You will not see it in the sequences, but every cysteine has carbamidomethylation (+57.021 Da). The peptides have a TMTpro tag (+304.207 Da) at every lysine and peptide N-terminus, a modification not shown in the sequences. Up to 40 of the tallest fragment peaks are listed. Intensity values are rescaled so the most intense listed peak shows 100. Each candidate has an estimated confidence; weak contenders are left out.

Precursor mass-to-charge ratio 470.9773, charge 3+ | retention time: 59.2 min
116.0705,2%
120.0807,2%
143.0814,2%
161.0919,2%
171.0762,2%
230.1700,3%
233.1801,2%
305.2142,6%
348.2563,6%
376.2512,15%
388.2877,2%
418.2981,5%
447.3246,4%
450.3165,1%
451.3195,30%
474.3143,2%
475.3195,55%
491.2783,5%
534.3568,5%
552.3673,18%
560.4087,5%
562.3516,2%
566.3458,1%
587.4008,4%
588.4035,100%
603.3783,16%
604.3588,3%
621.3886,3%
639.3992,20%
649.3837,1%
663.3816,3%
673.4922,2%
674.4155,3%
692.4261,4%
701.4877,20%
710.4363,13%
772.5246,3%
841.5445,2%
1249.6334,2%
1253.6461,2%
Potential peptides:
* AVLIASTK (99%)
Modified residues: only the fixed ones
Formula: C52[13C]14H117N11[15N]4O17
Monoisotopic mass: 1409.9103 Da
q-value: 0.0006
Protein match: F-actin monooxygenase (Mical3, A0A8I6A4K7)
Residues: 641-648
Organism: Rattus norvegicus
Neutral mass: 1409.910 Da
Matched peaks: tag ion = 305.2142; a(1) = 348.2563; b(1) = 376.2512; a(2) = 447.3246; y(1) = 451.3195; b(2) = 475.3195; y(2)-H2O = 534.3568; y(2) = 552.3673; a(3) = 560.4087; b(3) = 588.4035; y(3)-H2O = 621.3886; y(3) = 639.3992; a(4) = 673.4922; y(4)-H2O = 692.4261; b(4) = 701.4877; y(4) = 710.4363; b(5) = 772.5246; b(6)-H2O = 841.5445

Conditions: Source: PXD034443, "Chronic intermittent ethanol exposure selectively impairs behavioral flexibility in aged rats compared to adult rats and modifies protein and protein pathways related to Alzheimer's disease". The biological source of the sample is Rattus norvegicus. Sample conditions: material: hippocampus; time: aged (70 weeks old at start); tmt mix: ethanol gavage and water gavage rats; fraction: 19. The protease used was trypsin. Data acquired on Q Exactive HF.